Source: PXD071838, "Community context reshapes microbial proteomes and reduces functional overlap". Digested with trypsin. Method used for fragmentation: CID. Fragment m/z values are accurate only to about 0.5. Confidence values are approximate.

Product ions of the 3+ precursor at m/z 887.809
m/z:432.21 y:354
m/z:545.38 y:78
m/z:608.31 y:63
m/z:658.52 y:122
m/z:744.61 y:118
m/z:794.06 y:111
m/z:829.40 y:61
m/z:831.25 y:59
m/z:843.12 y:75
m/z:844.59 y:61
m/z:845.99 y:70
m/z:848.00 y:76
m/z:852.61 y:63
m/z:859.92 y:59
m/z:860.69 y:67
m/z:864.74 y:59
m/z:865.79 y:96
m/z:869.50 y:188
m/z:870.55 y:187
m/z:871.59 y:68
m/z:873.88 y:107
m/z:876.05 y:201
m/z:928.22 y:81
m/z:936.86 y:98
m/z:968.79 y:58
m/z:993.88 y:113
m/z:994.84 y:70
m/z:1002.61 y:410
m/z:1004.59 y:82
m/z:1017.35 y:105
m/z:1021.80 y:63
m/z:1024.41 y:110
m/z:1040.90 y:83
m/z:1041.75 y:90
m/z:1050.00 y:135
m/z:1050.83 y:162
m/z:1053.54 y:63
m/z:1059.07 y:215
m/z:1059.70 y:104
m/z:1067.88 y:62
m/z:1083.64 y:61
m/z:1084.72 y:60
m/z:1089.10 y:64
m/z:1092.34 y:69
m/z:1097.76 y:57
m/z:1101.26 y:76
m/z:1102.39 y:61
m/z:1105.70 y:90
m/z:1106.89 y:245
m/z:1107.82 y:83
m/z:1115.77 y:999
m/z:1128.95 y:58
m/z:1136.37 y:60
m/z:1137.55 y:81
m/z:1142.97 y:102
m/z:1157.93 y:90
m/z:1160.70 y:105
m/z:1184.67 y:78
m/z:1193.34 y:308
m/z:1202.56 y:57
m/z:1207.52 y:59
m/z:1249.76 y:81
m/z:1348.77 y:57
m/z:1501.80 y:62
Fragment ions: [(432.21, "y(4)"), (545.38, "y(5)"), (658.52, "y(6)"), (1160.70, "y(11)"), (1050.83, "y(19) 2+"), (1157.93, "y(21) 2+"), (1193.34, "y(22) 2+"), (1501.80, "b(13)"), (1002.61, "b(18) 2+"), (1059.07, "b(19) 2+"), (1115.77, "b(20) 2+"), (1041.75, "y(19)-H2O 2+"), (936.86, "y(17) 2+ or b(17)-H2O 2+"), (1106.89, "b(20)-H2O 2+ or y(20) 2+")]
Call: YIATIIDFVNHDVSTSNILIPTSK (probable)
PTMs: none | Theoretical neutral mass: 2660.4061 Da | Explained intensity: 44% | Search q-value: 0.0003 | Protein's organism: Butyrivibrio fibrisolvens | Neutral mass: 2660.405 Da